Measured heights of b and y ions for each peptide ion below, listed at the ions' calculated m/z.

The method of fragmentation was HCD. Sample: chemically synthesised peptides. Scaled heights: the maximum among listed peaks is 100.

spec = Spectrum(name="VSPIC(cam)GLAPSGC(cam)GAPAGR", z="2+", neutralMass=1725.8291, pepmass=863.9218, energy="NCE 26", ions=[(175.119,1,"y1"),(187.108,2,"b2"),(232.140,2,"y2"),(284.160,2,"b3"),(397.245,5,"b4"),(400.230,16,"y4"),(528.289,2,"y6"),(557.275,5,"b5"),(557.277,5,"y12^2"),(614.297,3,"b6"),(665.803,8,"y14^2"),(688.320,1,"y7"),(727.381,13,"b7"),(745.341,4,"y8"),(770.872,100,"y16^2"),(798.418,31,"b8"),(814.388,8,"y17^2"),(832.373,2,"y9"),(929.426,98,"y10"),(982.503,1,"b10"),(1000.463,41,"y11"),(1113.547,5,"y12"),(1170.568,19,"y13"),(1199.555,1,"b12"),(1327.613,4,"b14"),(1330.599,16,"y14"),(1443.683,2,"y15"),(1540.736,1,"y16")])

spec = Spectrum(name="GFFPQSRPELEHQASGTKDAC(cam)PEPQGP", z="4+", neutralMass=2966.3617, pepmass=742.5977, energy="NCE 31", ions=[(116.071,69,"y1"),(173.092,100,"y2"),(205.097,15,"b2"),(301.151,5,"y3"),(352.166,6,"b3"),(398.203,17,"y4"),(624.299,4,"y6"),(684.309,3,"y19^3"),(713.349,10,"b12^2"),(777.378,13,"b13^2"),(812.897,9,"b14^2"),(820.410,5,"b7"),(856.413,6,"b15^2"),(857.396,17,"b23^3"),(935.448,7,"b17^2"),(951.440,4,"b26^3"),(999.495,5,"b18^2"),(1046.505,5,"b9"),(1057.009,4,"b19^2"),(1092.527,8,"b20^2"),(1172.542,13,"b21^2"),(1285.590,13,"b23^2"),(1288.632,9,"b11"),(1425.691,5,"b12")])

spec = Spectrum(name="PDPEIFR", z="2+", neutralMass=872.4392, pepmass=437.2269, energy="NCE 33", ions=[(175.119,20,"y1"),(213.087,27,"b2"),(322.187,8,"y2"),(331.187,32,"y5^2"),(435.271,19,"y3"),(564.314,17,"y4"),(661.367,100,"y5"),(776.394,10,"y6")])

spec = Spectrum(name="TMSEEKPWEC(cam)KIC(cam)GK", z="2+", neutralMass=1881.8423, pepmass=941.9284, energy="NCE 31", ions=[(147.113,2,"y1"),(204.134,9,"y2"),(233.095,18,"b2"),(320.127,7,"b3"),(364.165,46,"y3"),(449.170,10,"b4"),(477.249,14,"y4"),(578.213,18,"b5"),(589.278,6,"y9^2"),(605.344,6,"y5"),(653.326,10,"y10^2"),(706.308,7,"b6"),(717.847,6,"y11^2"),(760.350,3,"b12^2"),(765.375,16,"y6"),(782.368,3,"y12^2"),(803.360,5,"b7"),(825.884,20,"y13^2"),(840.365,5,"b13^2"),(868.876,2,"b14^2"),(891.405,4,"y14^2"),(894.417,9,"y7"),(989.440,4,"b8"),(1080.496,8,"y8"),(1118.482,4,"b9"),(1177.549,100,"y9"),(1278.513,2,"b10"),(1305.644,13,"y10"),(1406.608,5,"b11"),(1434.687,4,"y11"),(1519.692,8,"b12"),(1650.761,4,"y13")])

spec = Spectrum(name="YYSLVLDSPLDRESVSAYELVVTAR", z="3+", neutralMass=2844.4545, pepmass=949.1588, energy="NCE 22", ions=[(175.119,6,"y1"),(246.156,14,"y2"),(327.134,47,"b2"),(347.204,30,"y3"),(414.166,36,"b3"),(446.272,43,"y4"),(475.769,4,"y8^2"),(527.250,22,"b4"),(545.341,42,"y5"),(554.803,3,"y10^2"),(604.338,2,"y11^2"),(626.318,45,"b5"),(658.425,32,"y6"),(711.867,2,"b12^2"),(739.403,15,"b6"),(776.388,7,"b13^2"),(787.467,37,"y7"),(790.426,9,"y14^2"),(819.904,9,"b14^2"),(847.939,7,"y15^2"),(854.429,15,"b7"),(869.438,10,"b15^2"),(912.954,9,"b16^2"),(941.461,9,"b8"),(948.473,7,"b17^2"),(953.007,33,"y17^2"),(996.523,44,"y18^2"),(1021.568,20,"y9"),(1030.005,7,"b18^2"),(1054.037,58,"y19^2"),(1094.526,9,"b19^2"),(1108.600,40,"y10"),(1110.579,100,"y20^2"),(1151.068,5,"b20^2"),(1151.598,19,"b10"),(1160.113,45,"y21^2"),(1200.602,6,"b21^2"),(1207.668,7,"y11"),(1216.655,13,"y22^2"),(1260.171,35,"y23^2"),(1294.700,4,"y12"),(1638.801,2,"b14")])

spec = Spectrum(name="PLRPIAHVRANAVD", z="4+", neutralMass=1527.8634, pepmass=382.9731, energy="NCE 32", ions=[(134.045,42,"y1"),(324.713,3,"b6^2"),(367.245,6,"b3"),(393.243,7,"b7^2"),(409.247,54,"b11^3"),(432.926,6,"b12^3"),(533.294,3,"y10^2"),(613.367,100,"b11^2"),(648.419,8,"b6"),(648.886,8,"b12^2")])

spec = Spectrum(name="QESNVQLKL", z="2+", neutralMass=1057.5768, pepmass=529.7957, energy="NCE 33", ions=[(132.102,15,"y1"),(258.108,16,"b2"),(260.197,100,"y2"),(300.708,1,"y5^2"),(345.140,3,"b3"),(357.729,1,"y6^2"),(373.281,38,"y3"),(459.183,5,"b4"),(464.248,20,"b8^2"),(501.340,30,"y4"),(558.252,10,"b5"),(600.408,24,"y5"),(686.310,3,"b6"),(714.451,12,"y6"),(799.394,2,"b7"),(801.483,40,"y7"),(930.525,8,"y8")])

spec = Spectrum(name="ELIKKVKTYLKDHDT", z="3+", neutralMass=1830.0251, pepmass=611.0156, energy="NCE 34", ions=[(120.066,33,"y1"),(235.092,33,"y2"),(243.134,100,"b2"),(356.218,9,"b3"),(372.151,54,"y3"),(420.289,18,"b7^2"),(446.214,16,"y7^2"),(470.813,6,"b8^2"),(487.178,38,"y4"),(496.738,14,"y8^2"),(560.785,12,"y9^2"),(610.320,18,"y10^2"),(612.408,10,"b5"),(615.273,46,"y5"),(674.367,33,"y11^2"),(711.476,19,"b6"),(728.357,49,"y6"),(738.414,49,"y12^2"),(794.956,29,"y13^2"),(798.977,5,"b13^2"),(891.421,42,"y7"),(992.468,41,"y8"),(1120.563,19,"y9"),(1219.632,12,"y10")])

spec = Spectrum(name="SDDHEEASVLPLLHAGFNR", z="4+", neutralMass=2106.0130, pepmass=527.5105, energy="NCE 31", ions=[(175.119,4,"y1"),(342.194,15,"y9^3"),(351.178,8,"y6^2"),(379.889,3,"y10^3"),(407.720,11,"y7^2"),(436.157,2,"b8^2"),(455.152,2,"b4"),(464.262,8,"y8^2"),(493.252,8,"y4"),(512.788,100,"y9^2"),(564.289,16,"y5"),(569.330,24,"y10^2"),(584.195,4,"b5"),(618.864,3,"y11^2"),(644.974,2,"b18^3"),(662.380,4,"y12^2"),(701.348,16,"y6"),(713.237,6,"b6"),(784.274,10,"b7"),(814.432,9,"y7"),(871.306,12,"b8"),(927.516,3,"y8"),(970.375,9,"b9"),(1024.569,3,"y9")])

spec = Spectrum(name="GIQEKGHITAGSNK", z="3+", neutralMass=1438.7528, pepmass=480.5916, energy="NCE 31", ions=[(147.113,27,"y1"),(171.113,30,"b2"),(261.156,12,"y2"),(299.171,10,"b3"),(345.693,7,"y7^2"),(375.698,32,"b7^2"),(405.209,24,"y4"),(414.222,4,"y8^2"),(428.214,6,"b4"),(432.240,12,"b8^2"),(442.733,6,"y9^2"),(476.246,46,"y5"),(482.764,9,"b9^2"),(506.780,29,"y10^2"),(518.283,8,"b10^2"),(571.302,37,"y11^2"),(577.294,100,"y6"),(635.331,58,"y12^2"),(647.331,6,"b13^2"),(690.378,19,"y7"),(750.389,42,"b7"),(884.458,9,"y9")])